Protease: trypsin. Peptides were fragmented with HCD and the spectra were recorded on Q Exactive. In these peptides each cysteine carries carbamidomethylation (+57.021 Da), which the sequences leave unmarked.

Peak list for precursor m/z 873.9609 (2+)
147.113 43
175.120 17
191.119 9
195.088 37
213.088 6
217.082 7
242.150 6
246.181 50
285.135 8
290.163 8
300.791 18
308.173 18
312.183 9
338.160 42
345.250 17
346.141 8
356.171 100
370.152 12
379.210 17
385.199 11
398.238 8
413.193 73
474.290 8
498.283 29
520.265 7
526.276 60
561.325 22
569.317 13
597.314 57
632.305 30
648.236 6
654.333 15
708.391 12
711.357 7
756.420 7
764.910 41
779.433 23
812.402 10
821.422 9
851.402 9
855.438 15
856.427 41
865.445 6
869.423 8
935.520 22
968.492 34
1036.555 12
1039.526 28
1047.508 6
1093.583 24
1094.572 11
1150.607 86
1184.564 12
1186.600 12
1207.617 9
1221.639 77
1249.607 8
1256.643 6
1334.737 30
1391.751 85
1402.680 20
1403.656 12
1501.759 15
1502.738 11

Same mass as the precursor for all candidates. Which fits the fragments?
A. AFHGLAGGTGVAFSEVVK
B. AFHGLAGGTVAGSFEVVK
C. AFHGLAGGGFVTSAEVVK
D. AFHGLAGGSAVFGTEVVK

AFHGLAGGTGVAFSEVVK (A).

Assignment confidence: confident, 99%
Ions assigned: 147.113 [y1] | 191.119 [a2] | 195.088 [int HG] | 217.082 [int SE] | 242.150 [int GLA] | 246.181 [y2] | 285.135 [int FH] | 308.173 [int HGL] | 338.160 [b3-H2O] | 345.250 [y3] | 356.171 [b3] | 379.210 [int HGLA] | 385.199 [a4] | 413.193 [b4] | 474.290 [y4] | 498.283 [a5] | 520.265 [b12++] | 526.276 [b5] | 561.325 [y5] | 569.317 [a6] | 597.314 [b6] | 654.333 [b7] | 708.391 [y6] | 711.357 [b8] | 764.910 [y16++] | 779.433 [y7] | 812.402 [b9] | 865.445 [p-NH3++] | 869.423 [b10] | 935.520 [y9] | 968.492 [b11] | 1036.555 [y10] | 1039.526 [b12] | 1093.583 [y11] | 1150.607 [y12] | 1186.600 [b13] | 1221.639 [y13] | 1334.737 [y14] | 1391.751 [y15] | 1402.680 [b15] | 1501.759 [b16]